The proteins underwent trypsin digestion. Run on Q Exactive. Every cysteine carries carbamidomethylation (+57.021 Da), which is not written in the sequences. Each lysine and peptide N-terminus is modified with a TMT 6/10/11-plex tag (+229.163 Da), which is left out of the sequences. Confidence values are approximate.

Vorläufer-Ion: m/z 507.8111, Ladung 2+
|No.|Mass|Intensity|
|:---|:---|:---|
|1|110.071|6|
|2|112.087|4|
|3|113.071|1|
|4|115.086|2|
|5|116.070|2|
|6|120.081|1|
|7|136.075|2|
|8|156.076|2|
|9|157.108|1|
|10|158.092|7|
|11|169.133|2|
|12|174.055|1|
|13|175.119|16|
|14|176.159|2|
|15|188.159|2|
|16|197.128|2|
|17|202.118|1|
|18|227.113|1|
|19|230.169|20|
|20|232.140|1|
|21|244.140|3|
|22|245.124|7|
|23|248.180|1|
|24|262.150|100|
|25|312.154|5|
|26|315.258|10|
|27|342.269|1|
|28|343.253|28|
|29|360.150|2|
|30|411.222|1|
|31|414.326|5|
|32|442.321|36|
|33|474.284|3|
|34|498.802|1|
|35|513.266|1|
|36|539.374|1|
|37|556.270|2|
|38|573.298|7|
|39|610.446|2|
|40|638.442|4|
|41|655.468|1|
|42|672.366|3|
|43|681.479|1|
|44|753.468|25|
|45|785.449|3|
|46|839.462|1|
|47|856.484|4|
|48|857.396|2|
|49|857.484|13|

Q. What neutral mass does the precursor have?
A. 1013.608 Da, calculated as (m/z − 1.00728) × 2.

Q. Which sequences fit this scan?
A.
  LVPVDSR (0.99)

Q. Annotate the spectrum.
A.
112.087 immonium R-NH3
157.108 y1-H2O+
158.092 y1-NH3+
169.133 int(VP-CO)
175.119 y1+
197.128 int(VP)
230.169 cleaved tag
244.140 y2-H2O+
245.124 y2-NH3+
262.150 y2+
312.154 int(PVD)
315.258 a1+
343.253 b1+
360.150 y3-NH3+
411.222 int(VPVD)
414.326 a2+
442.321 b2+
498.802 p-H2O++
539.374 b3+
556.270 y5-NH3+
573.298 y5+
610.446 a4+
638.442 b4+
672.366 y6+
753.468 b5+

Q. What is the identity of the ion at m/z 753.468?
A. m/z 753.468 is assigned as b5+, that is, the first 5 residues (LVPVD), charge 1+.

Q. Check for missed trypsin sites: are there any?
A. None were missed.